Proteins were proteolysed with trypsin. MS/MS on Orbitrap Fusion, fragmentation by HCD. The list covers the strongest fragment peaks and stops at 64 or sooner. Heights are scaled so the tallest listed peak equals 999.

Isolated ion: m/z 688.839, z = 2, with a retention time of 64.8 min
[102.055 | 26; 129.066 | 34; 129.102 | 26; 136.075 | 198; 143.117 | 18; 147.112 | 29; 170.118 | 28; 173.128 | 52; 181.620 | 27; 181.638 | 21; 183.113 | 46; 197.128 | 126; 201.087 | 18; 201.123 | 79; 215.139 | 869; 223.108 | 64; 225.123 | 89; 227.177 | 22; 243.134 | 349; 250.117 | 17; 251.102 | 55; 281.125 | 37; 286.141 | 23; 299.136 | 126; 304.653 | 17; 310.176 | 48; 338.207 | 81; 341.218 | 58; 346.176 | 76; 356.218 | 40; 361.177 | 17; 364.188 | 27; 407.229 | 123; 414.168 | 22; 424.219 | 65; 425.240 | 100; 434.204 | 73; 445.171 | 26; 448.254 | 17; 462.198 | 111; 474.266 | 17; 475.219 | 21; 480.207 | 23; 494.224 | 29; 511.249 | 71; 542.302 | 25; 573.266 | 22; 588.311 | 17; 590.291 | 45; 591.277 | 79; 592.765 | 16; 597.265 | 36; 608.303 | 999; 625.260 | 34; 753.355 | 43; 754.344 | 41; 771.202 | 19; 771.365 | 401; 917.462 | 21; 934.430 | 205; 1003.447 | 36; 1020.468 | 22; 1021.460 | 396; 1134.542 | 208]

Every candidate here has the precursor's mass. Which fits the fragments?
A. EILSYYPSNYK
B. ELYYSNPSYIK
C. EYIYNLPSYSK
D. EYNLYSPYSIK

Result: A, EILSYYPSNYK. The counts of b and y ions that match are 12 for A, 3 for B, 1 for C and 1 for D.

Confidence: very strong, 99%
Peaks accounted for:
  147.112 y1
  310.176 y2
  424.219 y3
  511.249 y4
  608.303 y5
  304.653 y5^2+
  771.365 y6
  934.430 y7
  1021.460 y8
  1134.542 y9
  243.134 b2
  356.218 b3
  129.102 y1-H2O
  494.224 y4-NH3
  590.291 y5-H2O
  591.277 y5-NH3
  753.355 y6-H2O
  754.344 y6-NH3
  1003.447 y8-H2O
  225.123 b2-H2O
  338.207 b3-H2O
  425.240 b4-H2O
  102.055 a1
  215.139 a2
  173.128 internal LS-CO
  183.113 internal LS-H2O
  201.123 internal LS
  223.108 internal SY-CO
  227.177 internal IL
  251.102 internal SY
  281.125 internal PSN-H2O
  299.136 internal PSN
  346.176 internal LSY-H2O
  364.188 internal LSY
  414.168 internal SYY
  462.198 internal YPSN
  136.075 imm(Y)